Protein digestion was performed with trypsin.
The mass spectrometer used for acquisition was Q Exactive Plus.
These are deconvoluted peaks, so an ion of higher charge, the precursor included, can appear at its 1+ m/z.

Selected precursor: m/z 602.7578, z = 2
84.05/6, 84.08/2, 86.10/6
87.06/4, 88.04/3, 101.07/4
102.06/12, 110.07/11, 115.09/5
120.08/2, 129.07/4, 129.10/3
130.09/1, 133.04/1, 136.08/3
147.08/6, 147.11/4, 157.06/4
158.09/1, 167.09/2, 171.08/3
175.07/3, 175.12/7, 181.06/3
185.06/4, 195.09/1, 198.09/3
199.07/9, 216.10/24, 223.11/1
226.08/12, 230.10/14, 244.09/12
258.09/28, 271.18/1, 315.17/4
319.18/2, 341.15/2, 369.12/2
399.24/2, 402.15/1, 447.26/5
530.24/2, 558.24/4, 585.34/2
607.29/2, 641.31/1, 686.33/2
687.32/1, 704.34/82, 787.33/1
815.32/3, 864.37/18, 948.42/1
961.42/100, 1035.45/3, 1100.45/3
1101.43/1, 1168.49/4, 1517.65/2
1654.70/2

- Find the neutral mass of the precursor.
  1203.501 Da, which is the difference m/z − 1.00728 multiplied by 2.

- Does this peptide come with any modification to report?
  Yes, it carries carbamidomethylation on C4 and carbamidomethylation on C6.

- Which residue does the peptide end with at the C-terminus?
  Lysine (K)

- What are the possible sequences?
  NEPC(+57.02)PC(+57.02)GSGVK
Probability: 0.99
Not ruled out: none in contention

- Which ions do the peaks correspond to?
  * 147.11 = y1
* 447.26 = y5
* 607.29 = y6
* 704.34 = y7
* 864.37 = y8
* 961.42 = y9
* 244.09 = b2
* 341.15 = b3
* 129.10 = y1-H2O
* 130.09 = y1-NH3
* 686.33 = y7-H2O
* 226.08 = b2-H2O
* 87.06 = a1
* 216.10 = a2
* 230.10 = internal PC(+57.02)-CO
* 258.09 = internal PC(+57.02)
* 402.15 = internal PC(+57.02)GS
* 558.24 = internal PC(+57.02)GSGV
* 84.05 = E-H2O immonium
* 84.08 = K-NH3 immonium
* 102.06 = E immonium
* 133.04 = C(cam) immonium